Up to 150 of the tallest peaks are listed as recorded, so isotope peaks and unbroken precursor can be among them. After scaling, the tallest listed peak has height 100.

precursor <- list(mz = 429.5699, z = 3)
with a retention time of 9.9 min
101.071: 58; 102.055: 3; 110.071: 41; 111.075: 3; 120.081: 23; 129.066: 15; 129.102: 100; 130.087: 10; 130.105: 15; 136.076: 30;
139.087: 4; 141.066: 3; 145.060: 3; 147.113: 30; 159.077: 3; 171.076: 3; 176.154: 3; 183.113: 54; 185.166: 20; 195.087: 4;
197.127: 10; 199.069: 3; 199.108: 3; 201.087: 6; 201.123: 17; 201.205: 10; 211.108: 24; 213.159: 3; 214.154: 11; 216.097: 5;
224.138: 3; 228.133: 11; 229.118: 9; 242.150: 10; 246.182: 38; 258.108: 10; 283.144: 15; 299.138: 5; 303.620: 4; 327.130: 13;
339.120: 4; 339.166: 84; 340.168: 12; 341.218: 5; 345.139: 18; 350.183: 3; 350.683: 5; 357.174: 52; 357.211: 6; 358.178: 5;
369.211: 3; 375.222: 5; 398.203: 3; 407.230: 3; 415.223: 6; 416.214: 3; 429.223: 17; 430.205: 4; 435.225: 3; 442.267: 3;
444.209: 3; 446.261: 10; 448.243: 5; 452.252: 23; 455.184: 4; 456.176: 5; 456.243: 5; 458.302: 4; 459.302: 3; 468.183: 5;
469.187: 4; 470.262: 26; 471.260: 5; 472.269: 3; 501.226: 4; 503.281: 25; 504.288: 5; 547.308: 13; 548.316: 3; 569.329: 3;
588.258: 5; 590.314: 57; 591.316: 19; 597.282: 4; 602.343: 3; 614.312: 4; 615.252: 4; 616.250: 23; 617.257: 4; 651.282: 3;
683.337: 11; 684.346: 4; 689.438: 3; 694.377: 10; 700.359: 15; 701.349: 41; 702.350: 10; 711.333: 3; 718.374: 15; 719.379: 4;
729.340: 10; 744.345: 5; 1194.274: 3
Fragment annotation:
147.113	y1 +K
246.182	y2 +V
375.222	y3 +E
446.261	y4 +A
503.281	y5 +G
590.314	y6 +S
718.374	y7 +Q
229.118	b2 +Q[Deamidated]V
357.174	b3 +Q
470.262	b4 +L
569.329	b5 +V
129.102	y1-H2O
130.087	y1-NH3
357.211	y3-H2O
700.359	y7-H2O
701.349	y7-NH3
350.683	y7-H2O^2
211.108	b2-H2O
339.166	b3-H2O
452.252	b4-H2O
102.055	a1
201.123	a2
442.267	a4
129.066	internal GA
145.060	internal SG
185.166	internal LV-CO
201.087	internal AE
213.159	internal LV
214.154	internal QL-CO
216.097	internal QS
228.133	internal VQ
242.150	internal QL
258.108	internal GAE
341.218	internal VQL
345.139	internal SGAE
101.071	Imm-Q
130.105	y1-H2O+i
340.168	b3-H2O+i
358.178	b3+i
504.288	y5+i
591.316	y6+i
702.350	y7-NH3+i
719.379	y7+i
Sequences that fit:
#1 Q[Deamidated]VQLVQSGAEVK (0.65)
#2 QVQ[Deamidated]LVQSGAEVK (0.35)
The site of the modification is ambiguous.
Precursor neutral mass: 1285.688 Da

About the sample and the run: The sample was taken from Homo sapiens. Fragmentation technique: HCD.